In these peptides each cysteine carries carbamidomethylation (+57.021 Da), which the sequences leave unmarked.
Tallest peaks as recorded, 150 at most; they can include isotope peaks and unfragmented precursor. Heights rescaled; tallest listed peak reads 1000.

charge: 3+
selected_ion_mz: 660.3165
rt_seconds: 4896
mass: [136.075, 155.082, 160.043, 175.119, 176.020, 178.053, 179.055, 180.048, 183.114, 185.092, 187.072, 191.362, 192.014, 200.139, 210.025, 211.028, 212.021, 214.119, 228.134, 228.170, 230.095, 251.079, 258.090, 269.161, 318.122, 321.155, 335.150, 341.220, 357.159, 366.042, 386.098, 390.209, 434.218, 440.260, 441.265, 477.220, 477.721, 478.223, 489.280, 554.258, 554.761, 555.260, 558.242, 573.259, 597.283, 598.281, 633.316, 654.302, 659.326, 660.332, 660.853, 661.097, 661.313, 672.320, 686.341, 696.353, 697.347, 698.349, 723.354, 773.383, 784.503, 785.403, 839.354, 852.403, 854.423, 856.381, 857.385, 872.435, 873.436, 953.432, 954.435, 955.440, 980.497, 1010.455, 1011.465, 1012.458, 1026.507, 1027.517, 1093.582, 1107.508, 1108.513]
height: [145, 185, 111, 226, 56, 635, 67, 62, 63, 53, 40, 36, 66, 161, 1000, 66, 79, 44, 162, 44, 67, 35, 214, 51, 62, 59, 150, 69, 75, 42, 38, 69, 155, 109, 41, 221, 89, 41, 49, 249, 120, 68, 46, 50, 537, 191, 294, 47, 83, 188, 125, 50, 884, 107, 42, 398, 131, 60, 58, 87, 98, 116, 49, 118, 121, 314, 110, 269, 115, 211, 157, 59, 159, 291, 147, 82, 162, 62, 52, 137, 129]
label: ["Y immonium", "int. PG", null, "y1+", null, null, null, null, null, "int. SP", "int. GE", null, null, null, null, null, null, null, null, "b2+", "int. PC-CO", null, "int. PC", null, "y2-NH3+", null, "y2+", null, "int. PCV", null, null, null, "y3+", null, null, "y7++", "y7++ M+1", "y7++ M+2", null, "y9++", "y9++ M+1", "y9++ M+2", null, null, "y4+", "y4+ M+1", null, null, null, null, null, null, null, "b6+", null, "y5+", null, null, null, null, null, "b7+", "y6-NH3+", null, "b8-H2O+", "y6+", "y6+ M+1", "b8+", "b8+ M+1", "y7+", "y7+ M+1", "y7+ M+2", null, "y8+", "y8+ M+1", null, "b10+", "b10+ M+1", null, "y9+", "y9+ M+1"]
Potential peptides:
1. VKGEEELSPGPCVYVCR, confident
Modifications: only the fixed ones
Error: -0.6 ppm
Matched intensity: 50%
Bond coverage: 12 of 16
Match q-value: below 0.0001
Protein match: Uncharacterized protein (LtaPh_0200500, A0A640K7N5)
Position in protein: 215-231
Neutral mass: 1977.928 Da

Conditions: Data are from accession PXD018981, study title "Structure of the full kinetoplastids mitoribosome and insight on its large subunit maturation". Organisms in this study: Leishmania tarentolae and Trypanosoma cruzi cruzi. enzyme=trypsin. Mass spectrometer Q Exactive, fragmentation HCD.